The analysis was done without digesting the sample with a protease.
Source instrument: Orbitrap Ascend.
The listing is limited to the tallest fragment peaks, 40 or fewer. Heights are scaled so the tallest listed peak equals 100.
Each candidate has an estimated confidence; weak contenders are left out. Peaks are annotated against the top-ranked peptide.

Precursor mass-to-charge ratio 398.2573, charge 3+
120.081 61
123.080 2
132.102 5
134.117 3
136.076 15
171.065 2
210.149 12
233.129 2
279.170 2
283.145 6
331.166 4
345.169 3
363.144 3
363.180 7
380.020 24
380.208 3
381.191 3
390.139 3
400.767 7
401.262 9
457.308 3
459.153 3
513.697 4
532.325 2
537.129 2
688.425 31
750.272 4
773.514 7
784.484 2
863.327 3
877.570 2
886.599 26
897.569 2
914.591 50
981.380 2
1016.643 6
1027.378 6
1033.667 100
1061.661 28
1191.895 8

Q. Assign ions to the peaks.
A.
120.081	Imm-F
132.102	y1
136.076	Imm-Y
279.170	y2
401.262	b6++
532.325	b4
688.425	b5
784.484	b6-NH3
886.599	a7
897.569	b7-NH3
914.591	b7
1033.667	a8
1061.661	b8

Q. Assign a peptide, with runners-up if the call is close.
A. RYIVRILFI
Confidence: 0.99

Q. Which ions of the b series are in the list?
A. b4, b5, b6, b7 and b8.

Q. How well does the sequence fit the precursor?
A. Referenced to the computed m/z of 398.2570, the error is +0.7 ppm.

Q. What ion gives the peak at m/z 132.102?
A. It is y1 at m/z 132.102: the last residue (I), charge 1+.